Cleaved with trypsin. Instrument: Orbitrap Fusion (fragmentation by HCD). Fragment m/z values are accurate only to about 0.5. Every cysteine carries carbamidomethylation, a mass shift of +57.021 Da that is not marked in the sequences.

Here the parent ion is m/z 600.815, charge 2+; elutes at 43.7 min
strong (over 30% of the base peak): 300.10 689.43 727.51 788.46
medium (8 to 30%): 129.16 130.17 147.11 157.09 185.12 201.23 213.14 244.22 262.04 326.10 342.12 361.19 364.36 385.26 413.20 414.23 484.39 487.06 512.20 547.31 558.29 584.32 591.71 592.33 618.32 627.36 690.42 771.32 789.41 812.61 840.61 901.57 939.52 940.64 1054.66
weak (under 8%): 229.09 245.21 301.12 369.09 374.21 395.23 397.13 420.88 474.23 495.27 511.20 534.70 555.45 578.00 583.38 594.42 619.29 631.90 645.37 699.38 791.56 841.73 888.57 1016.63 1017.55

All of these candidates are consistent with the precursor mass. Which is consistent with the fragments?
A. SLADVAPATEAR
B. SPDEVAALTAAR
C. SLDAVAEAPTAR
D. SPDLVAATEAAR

The answer is D, SPDLVAATEAAR.

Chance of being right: 99%
Peak identities:
a2 or y1-H2O	157.09
b2	185.12
y2-NH3	229.09
b3	300.10
a4	385.26
b4-H2O	395.23
b4	413.20
b4 13C	414.23
b5-NH3	495.27
b5	512.20
y5	547.31
b6	583.38
precursor-H2O++	591.71
y6	618.32
y6 13C	619.29
y7	689.43
y7 13C	690.42
y8	788.46
y8 13C	789.41
y9	901.57
y10	1016.63